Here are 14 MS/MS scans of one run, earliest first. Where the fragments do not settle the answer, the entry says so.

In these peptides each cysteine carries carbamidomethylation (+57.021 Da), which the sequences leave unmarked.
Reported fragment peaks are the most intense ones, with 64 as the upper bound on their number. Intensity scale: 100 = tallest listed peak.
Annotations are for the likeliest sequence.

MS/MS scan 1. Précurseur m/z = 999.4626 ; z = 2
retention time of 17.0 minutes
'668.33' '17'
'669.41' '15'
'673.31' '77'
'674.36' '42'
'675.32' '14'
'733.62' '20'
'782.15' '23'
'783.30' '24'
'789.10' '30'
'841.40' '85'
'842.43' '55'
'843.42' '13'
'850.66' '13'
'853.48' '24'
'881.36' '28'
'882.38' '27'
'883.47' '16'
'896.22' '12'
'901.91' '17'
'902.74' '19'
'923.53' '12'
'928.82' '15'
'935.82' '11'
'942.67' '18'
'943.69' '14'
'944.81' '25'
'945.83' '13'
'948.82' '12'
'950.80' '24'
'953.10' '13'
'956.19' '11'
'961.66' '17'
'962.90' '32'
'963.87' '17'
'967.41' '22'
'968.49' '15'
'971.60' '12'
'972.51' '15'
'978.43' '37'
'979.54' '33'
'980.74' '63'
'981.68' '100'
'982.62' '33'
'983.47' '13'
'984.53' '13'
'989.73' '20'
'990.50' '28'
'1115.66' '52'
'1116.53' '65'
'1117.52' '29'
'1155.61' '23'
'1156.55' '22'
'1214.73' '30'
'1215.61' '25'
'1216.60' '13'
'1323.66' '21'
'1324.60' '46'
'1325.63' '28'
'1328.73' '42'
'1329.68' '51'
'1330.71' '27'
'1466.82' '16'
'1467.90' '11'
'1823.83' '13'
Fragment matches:
  668.33 b5+
  673.31 y6+
  674.36 y6+ iso1
  733.62 y13++
  782.15 b6+
  841.40 y8+
  842.43 y8+ iso1
  853.48 a7+
  881.36 b7+
  978.43 b8-NH3+
  989.73 p-H2O++
  1115.66 y10+
  1155.61 b9+
  1156.55 b9+ iso1
  1214.73 y11+
  1215.61 y11+ iso1
  1323.66 b11+
  1328.73 y12+
Rank 1: LCEQHNVNCPAPQTTAR via the M+2 peak (0.70) / LCEQHN[Deamidated]VNCPAPQTTAR via the M+1 peak (0.10) / LCEQHNVN[Deamidated]CPAPQTTAR via the M+1 peak (0.05)
Deamidation and a 13C precursor both add about 1 Da.

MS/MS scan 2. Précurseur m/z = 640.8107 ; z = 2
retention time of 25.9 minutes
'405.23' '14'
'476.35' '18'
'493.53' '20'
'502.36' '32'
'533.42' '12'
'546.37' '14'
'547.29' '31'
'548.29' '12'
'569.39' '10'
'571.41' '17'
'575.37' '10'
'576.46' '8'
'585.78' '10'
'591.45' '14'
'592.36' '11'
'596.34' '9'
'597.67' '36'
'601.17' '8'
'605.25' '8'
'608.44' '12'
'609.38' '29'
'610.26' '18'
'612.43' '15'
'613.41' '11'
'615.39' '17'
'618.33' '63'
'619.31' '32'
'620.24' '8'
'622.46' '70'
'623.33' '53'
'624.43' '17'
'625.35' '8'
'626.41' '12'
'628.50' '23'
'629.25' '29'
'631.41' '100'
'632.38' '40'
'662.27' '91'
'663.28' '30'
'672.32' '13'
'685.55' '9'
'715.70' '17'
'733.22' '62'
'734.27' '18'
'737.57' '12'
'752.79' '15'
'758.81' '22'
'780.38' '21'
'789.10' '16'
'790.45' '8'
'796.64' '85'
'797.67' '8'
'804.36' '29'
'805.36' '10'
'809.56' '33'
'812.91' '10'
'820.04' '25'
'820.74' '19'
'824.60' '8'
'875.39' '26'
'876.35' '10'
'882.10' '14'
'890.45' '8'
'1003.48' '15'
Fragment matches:
  405.23 b3+
  476.35 b4+
  502.36 y10++
  547.29 b5+
  548.29 b5+ iso1
  618.33 b6+
  619.31 b6+ iso1
  631.41 p-H2O++
  662.27 y6+
  663.28 y6+ iso1
  733.22 y7+
  734.27 y7+ iso1
  804.36 y8+
  805.36 y8+ iso1
  875.39 y9+
  876.35 y9+ iso1
  1003.48 y10+
Rank 1: YIQAAAPGSMDR via the M+1 peak (0.99)
Cleavages seen: 5 of 11 | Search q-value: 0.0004 | Residues whose order the peaks leave open: Y1-I2, P7-R12

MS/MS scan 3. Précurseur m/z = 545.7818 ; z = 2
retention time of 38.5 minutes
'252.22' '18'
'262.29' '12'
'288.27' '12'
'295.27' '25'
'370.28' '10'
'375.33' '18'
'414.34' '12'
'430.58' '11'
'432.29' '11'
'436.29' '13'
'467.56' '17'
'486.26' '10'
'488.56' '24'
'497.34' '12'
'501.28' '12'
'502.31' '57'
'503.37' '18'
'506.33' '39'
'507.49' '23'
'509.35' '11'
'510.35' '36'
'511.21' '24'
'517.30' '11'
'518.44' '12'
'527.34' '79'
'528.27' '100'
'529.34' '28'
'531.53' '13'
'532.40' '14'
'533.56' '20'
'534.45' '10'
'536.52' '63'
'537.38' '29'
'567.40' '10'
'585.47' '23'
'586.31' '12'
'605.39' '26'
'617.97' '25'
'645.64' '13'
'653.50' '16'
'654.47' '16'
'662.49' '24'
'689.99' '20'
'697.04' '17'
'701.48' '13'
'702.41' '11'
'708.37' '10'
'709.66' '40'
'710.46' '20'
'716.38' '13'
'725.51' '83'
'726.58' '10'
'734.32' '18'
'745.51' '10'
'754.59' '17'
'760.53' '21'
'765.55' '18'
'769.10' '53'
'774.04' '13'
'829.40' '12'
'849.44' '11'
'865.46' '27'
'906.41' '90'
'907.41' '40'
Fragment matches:
  262.29 y2+
  375.33 y3+
  486.26 b5+
  506.33 y4+
  510.35 y9++
  536.52 p-H2O++
  567.40 b6-H2O+
  585.47 b6+
  586.31 b6+ iso1
  605.39 y5+
  716.38 b7+
  734.32 y6+
  829.40 b8+
  849.44 y7+
  906.41 y8+
  907.41 y8+ iso1
Rank 1: ALGDEVMLSR (0.99)
Cleavages seen: 8 of 9 | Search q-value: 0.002 | Residues whose order the peaks leave open: S9-R10

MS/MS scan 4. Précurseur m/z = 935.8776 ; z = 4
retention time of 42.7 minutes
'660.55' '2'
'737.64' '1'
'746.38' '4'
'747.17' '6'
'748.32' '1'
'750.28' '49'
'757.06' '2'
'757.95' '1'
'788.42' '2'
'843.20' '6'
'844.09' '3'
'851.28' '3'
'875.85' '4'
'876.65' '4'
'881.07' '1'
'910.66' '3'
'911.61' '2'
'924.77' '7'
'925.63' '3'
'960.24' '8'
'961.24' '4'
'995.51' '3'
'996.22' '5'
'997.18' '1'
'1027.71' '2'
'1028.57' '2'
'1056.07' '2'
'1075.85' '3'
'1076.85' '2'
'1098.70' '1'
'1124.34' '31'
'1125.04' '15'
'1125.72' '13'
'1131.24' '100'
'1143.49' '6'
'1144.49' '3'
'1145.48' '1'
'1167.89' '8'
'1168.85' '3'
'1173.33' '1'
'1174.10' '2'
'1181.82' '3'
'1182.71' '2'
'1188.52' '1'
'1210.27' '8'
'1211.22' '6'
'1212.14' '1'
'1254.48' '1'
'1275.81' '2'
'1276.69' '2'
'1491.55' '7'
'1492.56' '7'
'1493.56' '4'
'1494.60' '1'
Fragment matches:
  746.38 b14++
  757.06 y13++
  960.24 y17++
  995.51 y18++
  1124.34 y20++
  1181.82 y21++
  1210.27 y22++
  1275.81 y23++
  1491.55 b14+
  1492.56 b14+ iso1
Rank 1: GYQPGAHTCSEMGDPCAAYGDCGVGEFCDDVAKR via the M+3 peak (0.90)
Cleavages seen: 7 of 33 | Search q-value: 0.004 | Residues whose order the peaks leave open: G1-E11, P15-C16, A18-D21, C22-R34

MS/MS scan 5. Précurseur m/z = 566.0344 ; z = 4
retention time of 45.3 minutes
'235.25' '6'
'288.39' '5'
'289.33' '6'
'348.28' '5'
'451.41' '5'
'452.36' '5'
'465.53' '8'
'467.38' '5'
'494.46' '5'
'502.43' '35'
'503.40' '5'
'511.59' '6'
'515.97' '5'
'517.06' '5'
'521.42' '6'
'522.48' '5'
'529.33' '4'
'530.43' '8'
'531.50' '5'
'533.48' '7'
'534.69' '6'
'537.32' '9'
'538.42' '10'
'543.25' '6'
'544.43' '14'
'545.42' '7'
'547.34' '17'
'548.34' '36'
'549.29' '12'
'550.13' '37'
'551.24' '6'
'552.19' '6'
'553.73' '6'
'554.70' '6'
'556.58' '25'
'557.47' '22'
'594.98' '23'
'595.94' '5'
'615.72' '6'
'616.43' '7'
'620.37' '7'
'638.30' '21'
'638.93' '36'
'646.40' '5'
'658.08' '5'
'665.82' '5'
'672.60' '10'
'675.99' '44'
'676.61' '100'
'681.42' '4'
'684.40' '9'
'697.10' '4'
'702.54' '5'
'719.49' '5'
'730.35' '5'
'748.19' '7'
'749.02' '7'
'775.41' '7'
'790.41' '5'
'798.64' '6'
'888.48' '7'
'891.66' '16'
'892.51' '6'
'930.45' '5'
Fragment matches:
  348.28 b3+
  502.43 y4+
  503.40 y4+ iso1
  556.58 y14+++
  594.98 y15+++
  616.43 y5+
  638.30 y16+++
  891.66 y15++
Rank 1: SM[Oxidation]LMDAVEHPEKYPNLTIR via the M+1 peak (0.70) / SMLM[Oxidation]DAVEHPEKYPNLTIR via the M+1 peak (0.30)
The fragments leave the site open.

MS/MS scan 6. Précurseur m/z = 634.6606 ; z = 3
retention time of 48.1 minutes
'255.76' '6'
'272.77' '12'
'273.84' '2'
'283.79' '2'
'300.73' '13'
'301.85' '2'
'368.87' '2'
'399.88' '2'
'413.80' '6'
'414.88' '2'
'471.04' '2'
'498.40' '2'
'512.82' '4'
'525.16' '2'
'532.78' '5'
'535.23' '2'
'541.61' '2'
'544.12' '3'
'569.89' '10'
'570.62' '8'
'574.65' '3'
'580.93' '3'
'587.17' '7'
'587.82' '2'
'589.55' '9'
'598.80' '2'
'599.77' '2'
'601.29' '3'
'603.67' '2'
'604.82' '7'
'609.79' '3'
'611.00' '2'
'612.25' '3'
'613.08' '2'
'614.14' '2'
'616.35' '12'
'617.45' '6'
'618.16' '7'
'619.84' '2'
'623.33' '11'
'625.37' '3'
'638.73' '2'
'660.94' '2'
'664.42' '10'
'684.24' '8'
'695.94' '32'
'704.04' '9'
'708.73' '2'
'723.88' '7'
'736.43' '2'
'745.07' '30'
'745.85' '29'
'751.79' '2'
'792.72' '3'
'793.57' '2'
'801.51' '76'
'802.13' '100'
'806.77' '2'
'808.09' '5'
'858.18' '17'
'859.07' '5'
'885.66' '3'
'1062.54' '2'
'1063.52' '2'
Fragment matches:
  745.07 y13++
  801.51 y14++
  858.18 y15++
Rank 1: WLLVNVQSNTEFASHR via the M+1 peak (0.50) / WLLVNVQSN[Deamidated]TEFASHR (0.05) / something else (0.45)
Deamidation and a 13C precursor both add about 1 Da.

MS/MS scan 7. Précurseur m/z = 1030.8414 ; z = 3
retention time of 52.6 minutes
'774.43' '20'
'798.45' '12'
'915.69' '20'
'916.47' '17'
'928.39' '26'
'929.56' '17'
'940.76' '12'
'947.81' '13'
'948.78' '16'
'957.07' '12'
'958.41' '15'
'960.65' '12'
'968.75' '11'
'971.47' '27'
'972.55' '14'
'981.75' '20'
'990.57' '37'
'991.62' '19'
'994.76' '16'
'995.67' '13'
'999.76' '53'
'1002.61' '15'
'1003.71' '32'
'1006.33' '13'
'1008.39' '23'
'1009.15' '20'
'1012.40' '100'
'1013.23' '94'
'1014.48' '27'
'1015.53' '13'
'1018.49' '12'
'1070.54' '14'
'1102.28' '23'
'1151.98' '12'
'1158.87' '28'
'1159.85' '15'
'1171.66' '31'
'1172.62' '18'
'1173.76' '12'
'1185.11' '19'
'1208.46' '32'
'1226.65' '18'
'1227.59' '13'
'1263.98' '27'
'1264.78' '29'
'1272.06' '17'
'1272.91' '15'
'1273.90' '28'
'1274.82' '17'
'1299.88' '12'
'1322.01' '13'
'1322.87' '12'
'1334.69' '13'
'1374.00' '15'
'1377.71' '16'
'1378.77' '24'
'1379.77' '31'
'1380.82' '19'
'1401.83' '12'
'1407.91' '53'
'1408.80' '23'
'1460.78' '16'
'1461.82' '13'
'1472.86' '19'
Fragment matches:
  774.43 b7+
  928.39 y8+
  929.56 y8+ iso1
  1002.61 b9+
  1102.28 y20++
  1158.87 y21++
  1171.66 y11+
  1172.62 y11+ iso1
  1208.46 y22++
  1272.06 y23++
  1322.01 y24++
  1334.69 y12+
  1407.91 y26++
Rank 1: FKGDVQVIDFSSITSMYGSVHCASQVVK via the M+1 peak (0.90)
Cleavages seen: 10 of 27 | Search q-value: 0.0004 | Residues whose order the peaks leave open: F1-K2, G3-D4, F10-M16, G18-V20, H21-K28

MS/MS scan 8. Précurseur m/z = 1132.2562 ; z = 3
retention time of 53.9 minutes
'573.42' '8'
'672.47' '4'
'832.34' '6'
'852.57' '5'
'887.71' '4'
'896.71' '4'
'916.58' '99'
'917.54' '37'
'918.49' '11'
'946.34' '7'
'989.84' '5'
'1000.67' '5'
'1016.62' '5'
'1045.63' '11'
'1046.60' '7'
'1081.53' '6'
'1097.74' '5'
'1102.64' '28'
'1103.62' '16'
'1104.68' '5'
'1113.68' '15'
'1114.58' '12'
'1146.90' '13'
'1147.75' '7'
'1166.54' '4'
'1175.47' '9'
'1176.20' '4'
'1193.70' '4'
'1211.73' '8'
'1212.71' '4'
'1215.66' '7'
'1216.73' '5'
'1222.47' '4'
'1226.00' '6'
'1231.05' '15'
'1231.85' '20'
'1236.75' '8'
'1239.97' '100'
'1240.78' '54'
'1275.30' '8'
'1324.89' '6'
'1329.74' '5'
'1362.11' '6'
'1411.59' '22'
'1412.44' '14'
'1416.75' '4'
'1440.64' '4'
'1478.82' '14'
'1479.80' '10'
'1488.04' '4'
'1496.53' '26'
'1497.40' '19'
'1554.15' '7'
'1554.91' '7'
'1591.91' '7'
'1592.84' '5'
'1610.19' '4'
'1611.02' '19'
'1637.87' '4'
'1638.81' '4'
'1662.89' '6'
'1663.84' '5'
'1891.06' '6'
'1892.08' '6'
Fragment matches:
  573.42 y5+
  672.47 y6+
  887.71 b17-H2O++
  896.71 b17++
  916.58 y8+
  917.54 y8+ iso1
  946.34 b18++
  989.84 b19++
  1045.63 y9+
  1046.60 y9+ iso1
  1097.74 b10+
  1102.64 y10+
  1103.62 y10+ iso1
  1146.90 b22++
  1175.47 b23++
  1193.70 b11-H2O+
  1211.73 b11+
  1212.71 b11+ iso1
  1215.66 y11+
  1216.73 y11+ iso1
  1231.05 b24-H2O++ or b24-NH3++
  1239.97 b24++
  1329.74 y12+
  1411.59 b27++
  1416.75 y13+
  1478.82 b14+
  1479.80 b14+ iso1
  1496.53 b29++
  1554.15 b30++
  1591.91 b15+
  1592.84 b15+ iso1
  1662.89 b16+
  1663.84 b16+ iso1
  1891.06 b18+
  1892.08 b18+ iso1
Rank 1: AIVQAVTHYNNPAVLAEVSSNLGEPM[Oxidation]VGIDIR via the M+1 peak (0.70) / AIVQAVTHYNN[Deamidated]PAVLAEVSSNLGEPM[Oxidation]VGIDIR (0.15) / AIVQAVTHYN[Deamidated]NPAVLAEVSSNLGEPM[Oxidation]VGIDIR (0.10)
Deamidation and a 13C precursor both add about 1 Da.

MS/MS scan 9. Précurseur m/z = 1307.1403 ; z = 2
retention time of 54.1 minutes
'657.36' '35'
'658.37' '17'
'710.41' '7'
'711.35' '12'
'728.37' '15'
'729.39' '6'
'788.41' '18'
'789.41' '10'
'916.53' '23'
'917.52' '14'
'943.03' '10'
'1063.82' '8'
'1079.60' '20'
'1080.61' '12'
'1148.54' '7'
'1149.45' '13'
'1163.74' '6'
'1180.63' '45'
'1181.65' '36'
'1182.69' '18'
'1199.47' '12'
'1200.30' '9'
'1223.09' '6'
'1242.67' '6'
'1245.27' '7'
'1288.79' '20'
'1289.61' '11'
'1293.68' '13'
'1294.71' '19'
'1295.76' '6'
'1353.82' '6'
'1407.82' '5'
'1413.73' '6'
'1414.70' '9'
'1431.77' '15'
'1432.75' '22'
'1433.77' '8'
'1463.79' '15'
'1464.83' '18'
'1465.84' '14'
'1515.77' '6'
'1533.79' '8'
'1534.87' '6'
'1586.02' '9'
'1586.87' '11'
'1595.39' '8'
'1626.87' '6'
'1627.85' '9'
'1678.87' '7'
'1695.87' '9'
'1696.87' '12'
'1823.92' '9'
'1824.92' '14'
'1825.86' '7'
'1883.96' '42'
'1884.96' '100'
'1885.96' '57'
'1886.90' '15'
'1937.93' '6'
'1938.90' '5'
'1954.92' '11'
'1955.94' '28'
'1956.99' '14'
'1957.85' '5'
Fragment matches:
  657.36 y6+
  658.37 y6+ iso1
  710.41 b8-H2O+
  711.35 b8-NH3+
  728.37 b8+
  729.39 b8+ iso1
  788.41 y7+
  789.41 y7+ iso1
  916.53 y8+
  917.52 y8+ iso1
  1063.82 y19++
  1079.60 y9+
  1080.61 y9+ iso1
  1148.54 b11+
  1180.63 y10+
  1181.65 y10+ iso1
  1199.47 y22++
  1293.68 y11+
  1413.73 b14-H2O+
  1414.70 b14-NH3+
  1431.77 b14+
  1463.79 y13+
  1515.77 b15-NH3+
  1626.87 y14+
  1678.87 b16-NH3+
  1695.87 b16+
  1823.92 b17+
  1883.96 y16+
  1937.93 b18-NH3+
  1938.90 b18-NH3+ iso1
  1954.92 b18+
Rank 1: VDTGLGGQPCYGLITYQMPNISAR via the M+2 peak (0.55) / VDTGLGGQPCYGLITYQ[Deamidated]MPNISAR via the M+1 peak (0.25) / VDTGLGGQPCYGLITYQMPN[Deamidated]ISAR via the M+1 peak (0.05)
Deamidation and a 13C precursor both add about 1 Da.

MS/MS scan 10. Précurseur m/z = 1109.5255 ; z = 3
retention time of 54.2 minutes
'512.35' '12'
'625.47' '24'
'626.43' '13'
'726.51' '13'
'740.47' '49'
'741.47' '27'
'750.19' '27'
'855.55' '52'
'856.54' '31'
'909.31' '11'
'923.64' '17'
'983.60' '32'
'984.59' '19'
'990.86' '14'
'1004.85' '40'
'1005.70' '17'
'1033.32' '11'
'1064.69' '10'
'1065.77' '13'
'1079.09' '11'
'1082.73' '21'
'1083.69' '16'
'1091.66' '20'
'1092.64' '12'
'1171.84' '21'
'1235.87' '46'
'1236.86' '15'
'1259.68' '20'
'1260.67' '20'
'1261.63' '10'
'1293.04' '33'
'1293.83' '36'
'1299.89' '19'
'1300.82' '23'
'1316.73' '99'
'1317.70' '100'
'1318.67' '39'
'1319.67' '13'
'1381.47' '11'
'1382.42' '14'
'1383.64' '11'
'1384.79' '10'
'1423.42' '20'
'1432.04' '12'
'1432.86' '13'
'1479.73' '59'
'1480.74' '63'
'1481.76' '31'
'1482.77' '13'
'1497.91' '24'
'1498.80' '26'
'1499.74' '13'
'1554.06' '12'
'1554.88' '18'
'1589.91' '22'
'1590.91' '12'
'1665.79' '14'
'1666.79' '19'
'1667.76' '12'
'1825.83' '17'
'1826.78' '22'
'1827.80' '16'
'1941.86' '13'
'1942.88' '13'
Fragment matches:
  512.35 b4+
  625.47 b5+
  626.43 b5+ iso1
  726.51 y6+
  740.47 b6+
  741.47 b6+ iso1
  750.19 b13++
  855.55 b7+ or y7+
  983.60 b8+
  984.59 y8+
  1004.85 b16++
  1033.32 b17++
  1064.69 b9-H2O+
  1082.73 b9+
  1083.69 b9+ iso1
  1171.84 y19++
  1235.87 b20++ or y20++
  1260.67 y10+
  1261.63 y10+ iso1
  1293.04 y21++
  1317.70 y11+
  1318.67 y11+ iso1
  1423.42 b23-H2O++
  1480.74 y12+
  1481.76 y12+ iso1
  1497.91 b24++
  1498.80 b13+
  1499.74 b13+ iso1
  1589.91 b26++
  1666.79 y13+
  1667.76 y13+ iso1
  1826.78 y14+
  1827.80 y14+ iso1
  1941.86 y15+
  1942.88 y15+ iso1
Rank 1: LREIIDDKVTAEDCWYGFEQ[Deamidated]EYTMLAK via the M+2 peak (0.90)
Cleavages seen: 15 of 26 | Residues whose order the peaks leave open: L1-I4, D7-K8, T10-E12, F18-E19, Q20-E21, Y22-M24, L25-A26

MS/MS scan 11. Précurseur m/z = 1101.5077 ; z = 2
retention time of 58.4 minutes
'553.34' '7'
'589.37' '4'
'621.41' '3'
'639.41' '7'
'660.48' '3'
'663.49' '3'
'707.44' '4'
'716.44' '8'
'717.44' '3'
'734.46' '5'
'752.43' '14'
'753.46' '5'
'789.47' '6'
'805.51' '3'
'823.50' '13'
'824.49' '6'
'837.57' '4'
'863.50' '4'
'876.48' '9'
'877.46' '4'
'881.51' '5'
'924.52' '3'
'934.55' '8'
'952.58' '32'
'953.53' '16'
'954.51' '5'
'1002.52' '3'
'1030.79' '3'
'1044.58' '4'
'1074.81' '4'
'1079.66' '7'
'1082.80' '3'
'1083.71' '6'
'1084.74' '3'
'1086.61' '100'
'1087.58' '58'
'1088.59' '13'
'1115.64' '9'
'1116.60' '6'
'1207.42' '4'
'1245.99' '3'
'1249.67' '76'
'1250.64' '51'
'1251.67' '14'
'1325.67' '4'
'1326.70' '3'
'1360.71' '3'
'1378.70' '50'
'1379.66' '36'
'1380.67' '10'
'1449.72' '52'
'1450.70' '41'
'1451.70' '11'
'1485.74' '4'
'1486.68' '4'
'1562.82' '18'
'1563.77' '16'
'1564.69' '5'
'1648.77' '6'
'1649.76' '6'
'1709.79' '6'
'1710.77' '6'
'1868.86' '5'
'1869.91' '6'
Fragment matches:
  553.34 y4+
  621.41 b6-H2O+
  639.41 b6+
  716.44 y5+
  717.44 y5+ iso1
  734.46 b7-H2O+
  752.43 b7+
  753.46 b7+ iso1
  805.51 b8-H2O+
  823.50 b8+
  824.49 b8+ iso1
  876.48 y6+
  877.46 y6+ iso1
  924.52 a9+
  934.55 b9-H2O+
  952.58 b9+
  953.53 b9+ iso1
  1086.61 y8+
  1087.58 y8+ iso1
  1115.64 b10+
  1116.60 b10+ iso1
  1249.67 y9+
  1250.64 y9+ iso1
  1325.67 b12+
  1326.70 b12+ iso1
  1360.71 y10-H2O+
  1378.70 y10+
  1379.66 y10+ iso1
  1449.72 y11+
  1450.70 y11+ iso1
  1485.74 b13+
  1486.68 b13+ iso1
  1562.82 y12+
  1563.77 y12+ iso1
  1648.77 b14+
  1649.76 b14+ iso1
  1709.79 y13+
  1710.77 y13+ iso1
  1868.86 b16+
  1869.91 b16+ iso1
Rank 1: AAYDAFLAEYPLCYGYWK via the M+1 peak (0.99)
Cleavages seen: 10 of 17 | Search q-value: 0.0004 | Residues whose order the peaks leave open: A1-A5, P11-L12, G15-Y16, W17-K18

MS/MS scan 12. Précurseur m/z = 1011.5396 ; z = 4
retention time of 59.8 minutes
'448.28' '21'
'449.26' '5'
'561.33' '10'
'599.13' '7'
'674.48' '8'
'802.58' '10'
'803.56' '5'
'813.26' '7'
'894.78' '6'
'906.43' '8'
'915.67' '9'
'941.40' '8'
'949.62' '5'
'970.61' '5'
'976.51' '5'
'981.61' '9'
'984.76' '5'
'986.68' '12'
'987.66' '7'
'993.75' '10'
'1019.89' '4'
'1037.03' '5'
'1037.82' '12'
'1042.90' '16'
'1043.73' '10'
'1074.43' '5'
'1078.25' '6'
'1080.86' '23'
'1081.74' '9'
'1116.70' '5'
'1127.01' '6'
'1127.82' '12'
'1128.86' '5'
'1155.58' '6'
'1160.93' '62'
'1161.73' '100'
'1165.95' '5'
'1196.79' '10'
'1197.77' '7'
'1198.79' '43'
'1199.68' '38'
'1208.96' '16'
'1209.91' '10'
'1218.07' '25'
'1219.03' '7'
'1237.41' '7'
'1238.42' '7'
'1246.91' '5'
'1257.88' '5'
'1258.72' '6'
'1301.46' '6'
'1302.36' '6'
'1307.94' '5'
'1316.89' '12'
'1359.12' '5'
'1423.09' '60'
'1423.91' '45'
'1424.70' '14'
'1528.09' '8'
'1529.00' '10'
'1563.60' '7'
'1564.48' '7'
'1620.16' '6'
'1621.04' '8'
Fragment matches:
  448.28 y4+
  449.26 y4+ iso1
  561.33 y5+
  599.13 y11++
  674.48 y6+
  802.58 y7+
  803.56 y7+ iso1
  915.67 y8+
  981.61 b29+++
  984.76 b20++
  986.68 y9+
  987.66 y9+ iso1
  1042.90 b31+++
  1080.86 y20++
  1160.93 b34+++
  1196.79 y11+
  1197.77 y11+ iso1
  1198.79 b35+++
  1208.96 b24++
  1237.41 b25++
  1301.46 b26++
  1423.09 b28++
  1528.09 b30++
  1563.60 b31++
  1620.16 b32++
Rank 1: VAVTGASGNIANHLLFMLASGEVYGKDQPIALQLLGSER via the M+3 peak (0.70) / VAVTGASGN[Deamidated]IANHLLFMLASGEVYGKDQPIALQLLGSER via the M+2 peak (0.15) / VAVTGASGNIAN[Deamidated]HLLFMLASGEVYGKDQPIALQLLGSER via the M+2 peak (0.10)
Deamidation and a 13C precursor both add about 1 Da.

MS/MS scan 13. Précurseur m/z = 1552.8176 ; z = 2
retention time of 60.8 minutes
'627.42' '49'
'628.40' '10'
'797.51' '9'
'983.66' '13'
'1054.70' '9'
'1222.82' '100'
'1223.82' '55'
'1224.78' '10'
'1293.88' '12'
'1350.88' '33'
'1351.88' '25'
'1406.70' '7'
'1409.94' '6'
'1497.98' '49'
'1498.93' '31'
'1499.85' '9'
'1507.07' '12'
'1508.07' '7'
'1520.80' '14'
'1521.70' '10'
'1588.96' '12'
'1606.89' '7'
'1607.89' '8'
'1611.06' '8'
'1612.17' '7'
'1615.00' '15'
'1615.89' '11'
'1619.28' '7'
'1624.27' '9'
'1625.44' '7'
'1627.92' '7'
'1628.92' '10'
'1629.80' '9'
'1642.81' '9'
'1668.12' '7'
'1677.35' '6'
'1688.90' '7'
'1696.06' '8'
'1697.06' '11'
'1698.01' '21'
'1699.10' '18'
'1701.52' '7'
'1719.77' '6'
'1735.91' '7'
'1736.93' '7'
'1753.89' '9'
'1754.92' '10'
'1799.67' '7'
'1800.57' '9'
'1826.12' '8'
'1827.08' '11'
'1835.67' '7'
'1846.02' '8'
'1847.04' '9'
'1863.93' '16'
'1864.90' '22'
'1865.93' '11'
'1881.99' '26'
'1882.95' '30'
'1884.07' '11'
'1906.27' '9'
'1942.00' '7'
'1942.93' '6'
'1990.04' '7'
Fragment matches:
  627.42 y5+
  628.40 y5+ iso1
  797.51 y7+
  983.66 y9+
  1054.70 y10+
  1222.82 y12+
  1223.82 y12+ iso1
  1293.88 y13+
  1350.88 y14+
  1351.88 y14+ iso1
  1406.70 b13+
  1409.94 y27++
  1497.98 y15+
  1498.93 y15+ iso1
  1606.89 b15+
  1607.89 b15+ iso1
  1611.06 y16+
  1612.17 y16+ iso1
  1698.01 y17+
  1699.10 y17+ iso1
  1735.91 b16-H2O+
  1753.89 b16+
  1754.92 b16+ iso1
  1826.12 y18+
  1827.08 y18+ iso1
  1863.93 b18-H2O+
  1864.90 b18-NH3+
  1865.93 b18-NH3+ iso1
  1881.99 b18+
  1882.95 b18+ iso1
Rank 1: SVVQSSFGQMNLQSIFGAPAASVAVPIELR via the M+1 peak (0.90)
Cleavages seen: 12 of 29 | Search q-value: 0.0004 | Residues whose order the peaks leave open: S1-V3, Q4-L12, P19-A20, S22-V23, A24-V25, P26-R30

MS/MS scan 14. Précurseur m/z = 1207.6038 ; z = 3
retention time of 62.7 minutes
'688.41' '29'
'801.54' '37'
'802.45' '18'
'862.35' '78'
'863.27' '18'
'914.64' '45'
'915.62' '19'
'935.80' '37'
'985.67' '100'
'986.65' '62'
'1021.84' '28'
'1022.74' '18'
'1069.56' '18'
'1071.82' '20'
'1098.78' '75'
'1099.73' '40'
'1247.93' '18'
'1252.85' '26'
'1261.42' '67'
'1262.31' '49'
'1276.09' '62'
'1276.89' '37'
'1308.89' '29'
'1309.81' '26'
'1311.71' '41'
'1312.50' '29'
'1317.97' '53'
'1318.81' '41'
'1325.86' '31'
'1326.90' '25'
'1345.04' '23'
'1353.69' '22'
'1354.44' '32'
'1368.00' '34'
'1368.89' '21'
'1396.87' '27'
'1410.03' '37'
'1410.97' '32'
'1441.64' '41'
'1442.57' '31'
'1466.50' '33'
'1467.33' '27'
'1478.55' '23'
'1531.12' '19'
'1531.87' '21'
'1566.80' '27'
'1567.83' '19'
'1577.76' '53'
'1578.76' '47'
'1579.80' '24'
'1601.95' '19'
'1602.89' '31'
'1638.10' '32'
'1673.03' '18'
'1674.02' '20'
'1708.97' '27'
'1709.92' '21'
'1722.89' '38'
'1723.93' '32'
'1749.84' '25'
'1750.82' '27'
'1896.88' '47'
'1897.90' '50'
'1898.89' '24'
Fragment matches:
  688.41 y8+
  801.54 y9+
  802.45 y9+ iso1
  862.35 y18++
  914.64 y10+
  915.62 y10+ iso1
  985.67 y11+
  986.65 y11+ iso1
  1069.56 b10+
  1071.82 y22++
  1098.78 y12+
  1099.73 y12+ iso1
  1247.93 y26++
  1252.85 b25-H2O++
  1276.09 y27++
  1311.71 y28++
  1325.86 y14+
  1326.90 y14+ iso1
  1353.69 b27++
  1396.87 y15+
  1441.64 y30++
  1531.12 b30++
  1566.80 b31++
  1577.76 b16+
  1578.76 b16+ iso1
  1638.10 b33++
  1673.03 y34-H2O++
  1708.97 b35++
  1749.84 b18+
  1750.82 b18+ iso1
  1896.88 b19+
  1897.90 b19+ iso1
Rank 1: AADFDAFFLAGGHGTVGDFPN[Deamidated]DANLIALLEAAAAAGK via the M+1 peak (0.70) / AADFDAFFLAGGHGTVGDFPNDAN[Deamidated]LIALLEAAAAAGK via the M+1 peak (0.20)

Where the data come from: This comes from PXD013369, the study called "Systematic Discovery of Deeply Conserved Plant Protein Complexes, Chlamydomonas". Origin (species): Chlamydomonas reinhardtii. Conditions of this sample: run type: fraction series; material: whole cells; fraction: 50. Digestion enzyme: trypsin. These are CID spectra. Fragment masses are of low resolution, good to about 0.5 m/z.